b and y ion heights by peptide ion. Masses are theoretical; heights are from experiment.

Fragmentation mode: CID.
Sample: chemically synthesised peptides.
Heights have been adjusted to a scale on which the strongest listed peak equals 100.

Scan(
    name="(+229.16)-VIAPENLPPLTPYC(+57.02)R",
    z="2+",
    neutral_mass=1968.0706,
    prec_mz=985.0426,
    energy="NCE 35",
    ions=[
    (329.239, 23.0, "b1"),
    (442.323, 37.0, "b2"),
    (513.360, 54.0, "b3"),
    (595.266, 24.0, "y4"),
    (610.413, 2.0, "b4"),
    (696.313, 11.0, "y5"),
    (728.866, 2.0, "y12++"),
    (739.455, 10.0, "b5"),
    (809.397, 2.0, "y6"),
    (820.927, 2.0, "y14++"),
    (853.498, 27.0, "b6"),
    (906.450, 12.0, "y7"),
    (966.582, 68.0, "b7"),
    (1003.503, 86.0, "y8"),
    (1063.635, 6.0, "b8"),
    (1116.587, 9.0, "y9"),
    (1230.630, 15.0, "y10"),
    (1273.772, 7.0, "b10"),
    (1359.673, 4.0, "y11"),
    (1374.819, 15.0, "b11"),
    (1456.725, 100.0, "y12"),
    (1527.762, 38.0, "y13"),
    (1640.846, 36.0, "y14"),
    (1794.966, 4.0, "b14")
]
)

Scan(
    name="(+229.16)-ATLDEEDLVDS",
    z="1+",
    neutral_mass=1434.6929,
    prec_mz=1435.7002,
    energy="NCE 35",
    ions=[
    (515.339, 6.4, "b3"),
    (630.366, 70.2, "b4"),
    (759.409, 17.0, "b5"),
    (888.451, 23.4, "b6"),
    (1003.478, 100.0, "b7"),
    (1116.562, 44.7, "b8"),
    (1215.631, 27.7, "b9"),
    (1330.658, 19.2, "b10")
]
)

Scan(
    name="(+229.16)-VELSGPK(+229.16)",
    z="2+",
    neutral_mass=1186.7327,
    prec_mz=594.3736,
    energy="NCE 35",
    ions=[
    (329.239, 41.9, "b1"),
    (376.276, 22.6, "y1"),
    (430.258, 12.9, "y6++"),
    (458.281, 100.0, "b2"),
    (473.328, 58.1, "y2"),
    (530.350, 74.2, "y3"),
    (571.365, 64.5, "b3"),
    (617.382, 90.3, "y4"),
    (658.397, 51.6, "b4"),
    (715.419, 32.3, "b5"),
    (730.466, 80.7, "y5"),
    (812.472, 6.5, "b6"),
    (859.509, 87.1, "y6")
]
)

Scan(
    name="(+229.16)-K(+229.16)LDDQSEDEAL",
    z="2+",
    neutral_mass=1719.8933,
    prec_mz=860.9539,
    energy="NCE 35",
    ions=[
    (529.816, 3.0, "b5++"),
    (573.332, 4.0, "b6++"),
    (587.428, 4.0, "b1"),
    (637.853, 10.0, "b7++"),
    (695.367, 100.0, "b8++"),
    (700.512, 2.0, "b2"),
    (759.888, 86.0, "b9++"),
    (791.342, 4.0, "y7"),
    (795.407, 78.0, "b10++"),
    (815.539, 16.0, "b3"),
    (906.369, 1.0, "y8"),
    (930.566, 19.0, "b4"),
    (1058.625, 2.0, "b5"),
    (1145.657, 1.0, "b6"),
    (1274.699, 1.0, "b7"),
    (1389.726, 1.0, "b8")
]
)

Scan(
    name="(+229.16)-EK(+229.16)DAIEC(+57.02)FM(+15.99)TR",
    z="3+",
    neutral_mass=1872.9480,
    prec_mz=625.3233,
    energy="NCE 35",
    ions=[
    (276.167, 1.0, "y2"),
    (359.213, 14.0, "b1"),
    (416.252, 100.0, "b3++"),
    (451.771, 15.0, "b4++"),
    (486.717, 3.0, "y7++"),
    (508.313, 18.0, "b5++"),
    (522.236, 3.0, "y8++"),
    (570.270, 2.0, "y4"),
    (572.834, 24.0, "b6++"),
    (579.750, 5.0, "y9++"),
    (652.850, 6.0, "b7++"),
    (716.471, 2.0, "b2"),
    (726.384, 6.0, "b8++"),
    (730.301, 8.0, "y5"),
    (758.378, 4.0, "y10++"),
    (799.902, 6.0, "b9++"),
    (850.425, 9.0, "b10++"),
    (859.344, 40.0, "y6"),
    (972.428, 2.0, "y7"),
    (1043.465, 26.0, "y8")
]
)

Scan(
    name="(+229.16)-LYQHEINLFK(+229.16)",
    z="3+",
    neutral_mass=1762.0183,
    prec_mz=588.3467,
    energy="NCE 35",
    ions=[
    (343.254, 1.0, "b1"),
    (375.739, 1.0, "y4++"),
    (376.276, 27.0, "y1"),
    (386.221, 32.0, "b4++"),
    (450.742, 100.0, "b5++"),
    (506.318, 6.0, "b2"),
    (507.285, 51.0, "b6++"),
    (523.344, 80.0, "y2"),
    (564.306, 98.0, "b7++"),
    (565.332, 21.0, "y7++"),
    (620.848, 91.0, "b8++"),
    (634.376, 19.0, "b3"),
    (636.428, 27.0, "y3"),
    (694.382, 14.0, "b9++"),
    (750.471, 62.0, "y4"),
    (771.435, 11.0, "b4"),
    (863.555, 25.0, "y5"),
    (900.478, 5.0, "b5"),
    (992.598, 5.0, "y6"),
    (1013.562, 2.0, "b6")
]
)

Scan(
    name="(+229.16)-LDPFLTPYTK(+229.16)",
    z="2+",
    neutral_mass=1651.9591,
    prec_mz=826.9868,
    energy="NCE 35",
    ions=[
    (343.254, 7.0, "b1"),
    (376.276, 4.0, "y1"),
    (458.281, 73.0, "b2"),
    (477.323, 5.0, "y2"),
    (640.387, 2.0, "y3"),
    (702.402, 7.0, "b4"),
    (737.440, 47.0, "y4"),
    (815.486, 7.0, "b5"),
    (838.487, 14.0, "y5"),
    (916.534, 13.0, "b6"),
    (951.571, 7.0, "y6"),
    (1098.640, 2.0, "y7"),
    (1176.650, 2.0, "b8"),
    (1195.692, 100.0, "y8"),
    (1277.698, 2.0, "b9"),
    (1310.719, 8.0, "y9")
]
)

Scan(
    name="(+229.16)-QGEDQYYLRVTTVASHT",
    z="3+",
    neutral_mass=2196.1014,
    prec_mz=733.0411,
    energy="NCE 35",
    ions=[
    (257.124, 2.2, "y2"),
    (344.156, 2.2, "y3"),
    (358.229, 1.1, "b1"),
    (415.194, 3.4, "y4"),
    (544.293, 4.5, "b3"),
    (615.310, 3.4, "y6"),
    (624.341, 5.6, "y11++"),
    (659.320, 30.3, "b4"),
    (691.849, 7.9, "b9++"),
    (705.872, 3.4, "y12++"),
    (716.357, 2.2, "y7"),
    (741.383, 2.2, "b10++"),
    (769.902, 6.7, "y13++"),
    (787.378, 2.2, "b5"),
    (791.907, 5.6, "b11++"),
    (815.426, 3.4, "y8"),
    (827.415, 2.2, "y14++"),
    (842.431, 11.2, "b12++"),
    (891.965, 33.7, "b13++"),
    (920.447, 2.2, "y16++"),
    (927.483, 67.4, "b14++"),
    (950.442, 3.4, "b6"),
    (971.527, 100.0, "y9"),
    (1039.529, 1.1, "b16++")
]
)

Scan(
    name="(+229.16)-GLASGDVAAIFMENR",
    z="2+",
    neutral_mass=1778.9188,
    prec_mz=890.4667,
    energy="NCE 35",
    ions=[
    (287.192, 11.8, "b1"),
    (289.162, 11.8, "y2"),
    (400.276, 20.6, "b2"),
    (471.313, 20.6, "b3"),
    (549.245, 5.9, "y4"),
    (558.345, 14.7, "b4"),
    (615.366, 5.9, "b5"),
    (690.832, 11.8, "y13++"),
    (696.313, 23.5, "y5"),
    (730.393, 100.0, "b6"),
    (809.397, 11.8, "y6"),
    (829.462, 23.5, "b7"),
    (880.435, 17.7, "y7"),
    (900.499, 20.6, "b8"),
    (951.472, 20.6, "y8"),
    (971.536, 50.0, "b9"),
    (1050.540, 88.2, "y9"),
    (1084.620, 38.2, "b10"),
    (1165.567, 5.9, "y10"),
    (1222.589, 17.7, "y11"),
    (1231.688, 14.7, "b11"),
    (1309.620, 26.5, "y12"),
    (1362.729, 5.9, "b12"),
    (1380.658, 23.5, "y13"),
    (1491.771, 14.7, "b13"),
    (1493.742, 5.9, "y14"),
    (1605.814, 5.9, "b14")
]
)

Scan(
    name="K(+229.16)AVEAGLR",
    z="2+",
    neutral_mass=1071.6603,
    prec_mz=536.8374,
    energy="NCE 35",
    ions=[
    (175.119, 18.1, "y1"),
    (273.156, 2.4, "y5++"),
    (288.203, 3.6, "y2"),
    (322.690, 4.8, "y6++"),
    (329.210, 2.4, "b4++"),
    (345.224, 6.0, "y3"),
    (393.240, 9.6, "b6++"),
    (416.262, 100.0, "y4"),
    (429.302, 13.3, "b2"),
    (449.782, 6.0, "b7++"),
    (545.304, 6.0, "y5"),
    (644.373, 6.0, "y6"),
    (657.413, 94.0, "b4"),
    (715.410, 3.6, "y7"),
    (728.450, 19.3, "b5"),
    (785.472, 22.9, "b6"),
    (898.556, 33.7, "b7")
]
)

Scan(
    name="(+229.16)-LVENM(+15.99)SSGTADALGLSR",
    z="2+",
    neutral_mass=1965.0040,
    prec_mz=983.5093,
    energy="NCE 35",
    ions=[
    (343.254, 23.9, "b1"),
    (375.235, 2.2, "y3"),
    (432.257, 15.2, "y4"),
    (442.323, 26.1, "b2"),
    (545.341, 10.9, "y5"),
    (571.365, 4.3, "b3"),
    (641.309, 4.3, "y13++"),
    (802.442, 4.3, "y8"),
    (812.386, 2.2, "y16++"),
    (903.489, 4.3, "y9"),
    (960.511, 30.4, "y10"),
    (1006.508, 6.5, "b7"),
    (1047.543, 21.7, "y11"),
    (1063.529, 4.3, "b8"),
    (1134.575, 26.1, "y12"),
    (1164.577, 6.5, "b9"),
    (1235.614, 6.5, "b10"),
    (1281.610, 8.7, "y13"),
    (1350.641, 100.0, "b11"),
    (1395.653, 23.9, "y14"),
    (1421.678, 8.7, "b12"),
    (1524.696, 19.6, "y15"),
    (1534.762, 13.0, "b13"),
    (1591.783, 6.5, "b14"),
    (1623.764, 21.7, "y16"),
    (1704.868, 6.5, "b15"),
    (1791.900, 8.7, "b16")
]
)

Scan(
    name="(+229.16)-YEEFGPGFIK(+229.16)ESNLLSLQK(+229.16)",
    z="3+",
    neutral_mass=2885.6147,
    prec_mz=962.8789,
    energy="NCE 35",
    ions=[
    (376.276, 23.0, "y1"),
    (393.234, 17.0, "b1"),
    (504.334, 27.0, "y2"),
    (522.276, 36.0, "b2"),
    (522.834, 7.0, "y7++"),
    (617.418, 24.0, "y3"),
    (651.319, 59.0, "b3"),
    (704.450, 72.0, "y4"),
    (798.387, 43.0, "b4"),
    (809.501, 40.0, "y10++"),
    (813.950, 56.0, "b10++"),
    (817.534, 53.0, "y5"),
    (855.409, 47.0, "b5"),
    (866.043, 18.0, "y11++"),
    (878.472, 45.0, "b11++"),
    (921.988, 16.0, "b12++"),
    (930.619, 37.0, "y6"),
    (939.577, 11.0, "y12++"),
    (952.461, 2.0, "b6"),
    (968.088, 4.0, "y13++"),
    (979.009, 92.0, "b13++"),
    (1009.483, 14.0, "b7"),
    (1016.614, 62.0, "y14++"),
    (1035.551, 100.0, "b14++"),
    (1044.661, 62.0, "y7"),
    (1092.093, 94.0, "b15++"),
    (1118.659, 73.0, "y16++"),
    (1131.693, 41.0, "y8"),
    (1135.609, 34.0, "b16++"),
    (1156.551, 25.0, "b8"),
    (1183.180, 73.0, "y17++"),
    (1192.151, 16.0, "b17++"),
    (1247.702, 41.0, "y18++"),
    (1256.180, 39.0, "b18++"),
    (1260.736, 27.0, "y9"),
    (1269.635, 17.0, "b9"),
    (1617.994, 9.0, "y10"),
    (1626.893, 1.0, "b10"),
    (1731.078, 3.0, "y11"),
    (1755.936, 1.0, "b11"),
    (1878.146, 2.0, "y12"),
    (1935.168, 3.0, "y13")
]
)

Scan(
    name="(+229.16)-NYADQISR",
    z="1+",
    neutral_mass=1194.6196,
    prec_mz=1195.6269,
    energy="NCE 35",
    ions=[
    (344.213, 2.0, "b1"),
    (375.235, 2.0, "y3"),
    (503.294, 100.0, "y4"),
    (507.276, 7.0, "b2"),
    (578.314, 11.0, "b3"),
    (618.321, 4.0, "y5"),
    (693.341, 64.0, "b4"),
    (821.399, 50.0, "b5"),
    (852.421, 5.0, "y7"),
    (934.483, 47.0, "b6"),
    (1021.515, 41.0, "b7")
]
)

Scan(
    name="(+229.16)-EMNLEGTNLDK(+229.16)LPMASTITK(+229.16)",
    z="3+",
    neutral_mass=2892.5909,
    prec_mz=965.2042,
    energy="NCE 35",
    ions=[
    (359.213, 6.7, "b1"),
    (376.276, 12.0, "y1"),
    (477.323, 10.7, "y2"),
    (490.253, 4.0, "b2"),
    (490.786, 2.7, "y7++"),
    (539.312, 1.3, "y8++"),
    (590.407, 5.3, "y3"),
    (604.296, 8.0, "b3"),
    (691.455, 8.0, "y4"),
    (717.380, 8.0, "b4"),
    (774.483, 72.0, "y10++"),
    (778.487, 13.3, "y5"),
    (831.997, 8.0, "y11++"),
    (846.423, 18.7, "b5"),
    (849.524, 13.3, "y6"),
    (852.456, 53.3, "b11++"),
    (888.539, 9.3, "y12++"),
    (903.444, 6.7, "b6"),
    (908.998, 100.0, "b12++"),
    (945.560, 20.0, "y13++"),
    (957.524, 2.7, "b13++"),
    (980.565, 4.0, "y7"),
    (996.084, 1.3, "y14++"),
    (1004.492, 4.0, "b7"),
    (1023.044, 5.3, "b14++"),
    (1024.595, 17.3, "y15++"),
    (1058.563, 9.3, "b15++"),
    (1077.618, 60.0, "y8"),
    (1089.116, 4.0, "y16++"),
    (1102.079, 4.0, "b16++"),
    (1118.535, 5.3, "b8"),
    (1145.658, 5.3, "y17++"),
    (1152.603, 2.7, "b17++"),
    (1190.702, 6.7, "y9"),
    (1202.680, 1.3, "y18++"),
    (1231.619, 4.0, "b9"),
    (1259.668, 5.3, "b19++"),
    (1268.200, 4.0, "y19++"),
    (1346.646, 28.0, "b10"),
    (1547.959, 1.3, "y10"),
    (1662.986, 1.3, "y11"),
    (1776.071, 2.7, "y12")
]
)